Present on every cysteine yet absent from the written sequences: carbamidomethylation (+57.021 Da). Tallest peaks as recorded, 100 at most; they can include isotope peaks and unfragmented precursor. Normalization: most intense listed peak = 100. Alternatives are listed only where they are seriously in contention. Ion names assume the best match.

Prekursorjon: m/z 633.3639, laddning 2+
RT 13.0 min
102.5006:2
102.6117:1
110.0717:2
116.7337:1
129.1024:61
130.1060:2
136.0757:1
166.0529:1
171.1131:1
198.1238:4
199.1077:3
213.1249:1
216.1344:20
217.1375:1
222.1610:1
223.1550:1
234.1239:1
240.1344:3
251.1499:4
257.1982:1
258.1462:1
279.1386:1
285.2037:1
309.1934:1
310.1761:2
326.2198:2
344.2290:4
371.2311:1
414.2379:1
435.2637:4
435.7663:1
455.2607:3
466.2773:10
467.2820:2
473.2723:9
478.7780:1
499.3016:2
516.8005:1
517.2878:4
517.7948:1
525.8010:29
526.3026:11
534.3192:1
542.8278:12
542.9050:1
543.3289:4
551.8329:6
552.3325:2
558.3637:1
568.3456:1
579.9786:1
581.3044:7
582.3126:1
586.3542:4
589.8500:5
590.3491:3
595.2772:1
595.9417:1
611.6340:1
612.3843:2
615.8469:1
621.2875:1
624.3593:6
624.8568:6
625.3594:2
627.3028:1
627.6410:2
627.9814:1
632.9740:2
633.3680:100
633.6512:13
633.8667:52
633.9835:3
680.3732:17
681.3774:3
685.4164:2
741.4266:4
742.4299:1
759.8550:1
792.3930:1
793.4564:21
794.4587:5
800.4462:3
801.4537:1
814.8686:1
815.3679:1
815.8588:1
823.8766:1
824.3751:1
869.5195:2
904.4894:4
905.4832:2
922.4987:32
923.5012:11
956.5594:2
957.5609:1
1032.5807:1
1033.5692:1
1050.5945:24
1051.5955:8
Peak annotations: 310.1761 = y2 +KY | 466.2773 = y3 +R | 581.3044 = y4 +D | 680.3732 = y5 +V | 793.4564 = y6 +I | 922.4987 = y7 +E | 1050.5945 = y8 +K | 525.8010 = y8²⁺ | 589.8500 = y9²⁺ +K | 216.1344 = b2 +SK | 344.2290 = b3 +K | 473.2723 = b4 +E | 586.3542 = b5 +I | 800.4462 = b7 +VD | 956.5594 = b8 +R | 478.7780 = b8²⁺ | 542.8278 = b9²⁺ +K | 904.4894 = y7-H2O | 1032.5807 = y8-H2O | 1033.5692 = y8-NH3 | 516.8005 = y8-H2O²⁺ | 517.2878 = y8-NH3²⁺ | 198.1238 = b2-H2O | 199.1077 = b2-NH3 | 326.2198 = b3-H2O | 455.2607 = b4-H2O | 568.3456 = b5-H2O | 534.3192 = b9-NH3²⁺ | 558.3637 = a5 | 624.3593 = prec-H2O²⁺ | 633.3680 = prec²⁺ | 240.1344 = int(KE-H2O) | 257.1982 = int(KK) | 258.1462 = int(KE) | 285.2037 = int(RK) | 371.2311 = int(KEI) | 499.3016 = int(VDRK) | 136.0757 = immonium Y | 217.1375 = b2 M+1 | 467.2820 = y3 M+1 | 526.3026 = y8²⁺ M+1 | 543.3289 = b9²⁺ M+1 | 582.3126 = y4 M+1 | 590.3491 = y9²⁺ M+1 | 624.8568 = prec-H2O²⁺ M+1 | 625.3594 = prec-H2O²⁺ M+2 | 633.8667 = prec²⁺ M+1 | 681.3774 = y5 M+1 | 794.4587 = y6 M+1 | 801.4537 = b7 M+1 | 923.5012 = y7 M+1 | 957.5609 = b8 M+1 | 1051.5955 = y8 M+1
Hits:
  SKKEIVDRKY (prob. 99%)
PTMs: none
Formula: C56H96N16O17
Calculated mass: 1264.7139 Da
From protein: Myelin-associated oligodendrocyte basic protein (MOBP, Q13875)
Location: 35-44
Organism: Homo sapiens
Cleavage: one end was not made by the enzyme
Order not shown by the fragments: none

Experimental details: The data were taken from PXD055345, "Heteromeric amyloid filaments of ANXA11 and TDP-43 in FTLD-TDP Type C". Sampled organism(s): Homo sapiens. Experimental condition: material: prefrontal cortex, sarkosyl-insoluble filament extract; clinical group: FTLD-TDP type C; extract: sarkosyl-insoluble, chymotrypsin digest; fraction: 1. Protease for the digest: chymotrypsin. Acquisition: HCD on Q Exactive Plus.